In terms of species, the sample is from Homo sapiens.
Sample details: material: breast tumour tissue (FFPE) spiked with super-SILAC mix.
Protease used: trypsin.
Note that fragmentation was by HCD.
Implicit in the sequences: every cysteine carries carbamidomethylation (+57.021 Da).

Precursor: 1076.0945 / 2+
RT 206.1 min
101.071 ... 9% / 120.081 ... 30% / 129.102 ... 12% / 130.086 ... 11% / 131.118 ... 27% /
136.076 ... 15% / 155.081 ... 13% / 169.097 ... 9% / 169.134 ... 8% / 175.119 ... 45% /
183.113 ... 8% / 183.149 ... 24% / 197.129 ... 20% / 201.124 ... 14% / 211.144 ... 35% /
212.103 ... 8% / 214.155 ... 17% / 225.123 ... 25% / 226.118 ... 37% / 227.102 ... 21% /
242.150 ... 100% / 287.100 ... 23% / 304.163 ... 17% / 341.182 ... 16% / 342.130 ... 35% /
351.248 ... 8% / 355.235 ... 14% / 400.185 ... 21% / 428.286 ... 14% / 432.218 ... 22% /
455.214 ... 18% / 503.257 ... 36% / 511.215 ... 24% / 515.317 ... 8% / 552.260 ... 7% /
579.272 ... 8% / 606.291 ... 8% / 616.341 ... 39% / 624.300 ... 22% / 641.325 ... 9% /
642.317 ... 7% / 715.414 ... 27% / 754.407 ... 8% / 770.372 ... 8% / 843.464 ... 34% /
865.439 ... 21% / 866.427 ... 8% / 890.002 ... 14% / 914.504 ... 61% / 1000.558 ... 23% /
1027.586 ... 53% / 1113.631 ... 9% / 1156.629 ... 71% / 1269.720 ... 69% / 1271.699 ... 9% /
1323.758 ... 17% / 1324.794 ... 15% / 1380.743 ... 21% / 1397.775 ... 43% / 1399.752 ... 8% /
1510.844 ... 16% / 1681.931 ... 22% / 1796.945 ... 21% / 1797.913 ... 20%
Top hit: LQLN[Deamidated]GNLQLELAQVLAQER (very strong, 99%)
Modifications: deamidation on N4
Calculated mass: 2150.1695 Da
Mass error: +2.3 ppm
Bonds covered: 16 of 18
Protein's organism: Homo sapiens
Observed mass: 2150.174 Da
Order not fixed by the main ion series: L1-Q2, G5-N6
What each peak is: 101.07 = immonium Q, 175.12 = y1, 214.16 = a2, 225.12 = b2-NH3, 242.15 = b2, 287.10 = N[Deamidated]GN internal, 304.16 = y2, 355.24 = b3, 400.19 = LN[Deamidated]GN internal, 432.22 = y3, 503.26 = y4, 616.34 = y5, 624.30 = b6-NH3, 641.33 = b6, 715.41 = y6, 754.41 = b7, 843.46 = y7, 865.44 = b8-NH3, 914.50 = y8, 1027.59 = y9, 1156.63 = y10, 1269.72 = y11, 1380.74 = y12-NH3, 1397.78 = y12, 1510.84 = y13, 1681.93 = y15, 1796.95 = y16